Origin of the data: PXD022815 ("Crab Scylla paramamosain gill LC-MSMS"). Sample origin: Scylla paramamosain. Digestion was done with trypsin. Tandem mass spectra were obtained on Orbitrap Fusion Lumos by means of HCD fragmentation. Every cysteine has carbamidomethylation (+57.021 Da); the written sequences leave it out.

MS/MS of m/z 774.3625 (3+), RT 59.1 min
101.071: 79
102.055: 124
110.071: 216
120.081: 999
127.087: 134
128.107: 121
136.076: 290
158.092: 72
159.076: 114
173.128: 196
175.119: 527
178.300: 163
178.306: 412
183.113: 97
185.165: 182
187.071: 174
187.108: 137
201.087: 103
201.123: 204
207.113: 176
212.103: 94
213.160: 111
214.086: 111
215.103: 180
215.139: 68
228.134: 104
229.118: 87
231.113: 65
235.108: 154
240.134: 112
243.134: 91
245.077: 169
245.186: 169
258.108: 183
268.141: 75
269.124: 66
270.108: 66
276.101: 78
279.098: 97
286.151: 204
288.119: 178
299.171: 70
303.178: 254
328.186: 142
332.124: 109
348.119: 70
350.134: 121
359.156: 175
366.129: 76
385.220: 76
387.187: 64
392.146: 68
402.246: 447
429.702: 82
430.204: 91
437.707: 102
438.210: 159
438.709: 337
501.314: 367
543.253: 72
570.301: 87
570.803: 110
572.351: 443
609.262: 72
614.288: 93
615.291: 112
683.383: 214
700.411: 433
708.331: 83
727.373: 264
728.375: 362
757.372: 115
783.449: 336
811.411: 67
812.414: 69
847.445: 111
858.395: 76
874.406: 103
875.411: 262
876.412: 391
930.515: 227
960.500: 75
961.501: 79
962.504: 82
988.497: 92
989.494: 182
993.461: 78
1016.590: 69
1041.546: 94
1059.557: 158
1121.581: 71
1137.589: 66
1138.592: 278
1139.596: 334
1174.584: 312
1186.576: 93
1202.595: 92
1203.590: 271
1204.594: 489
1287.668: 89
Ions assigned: imm Q 101.071; imm E 102.055; imm F 120.081; imm Y 136.076; y1-NH3 158.092; a2 173.128; y1 175.119; b2-H2O 183.113; b2 201.123; b3-H2O 240.134; GEA internal 258.108; TGE-H2O internal 270.108; y2-NH3 286.151; TGE internal 288.119; QAV internal 299.171; y2 303.178; YDS-H2O internal 348.119; AYD internal 350.134; TGEA internal 359.156; YDS internal 366.129; y3-NH3 385.220; b4 387.187; DEF internal 392.146; y3 402.246; y4 501.314; y5 572.351; y6-NH3 683.383; y6 700.411; y7-CH4SO 783.449; y7 847.445; y8-CH4SO 930.515; y9-CH4SO 1059.557; y10-CH4SO 1174.584; y11-CH4SO 1287.668
Candidates:
- VTGEAYDSFIDEFM[+15.9949]QAVVQR [strong]
Mods: oxidation on M14
Molecular formula: C102H153N25O35S
Monoisotopic mass: 2320.0682 Da
Bond coverage: 9 of 19
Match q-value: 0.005
Protein match: Malic enzyme (O3P69_009374, A0AAW0SV84)
Residues whose order the peaks leave open: V1-T2, G3-E4, A5-F13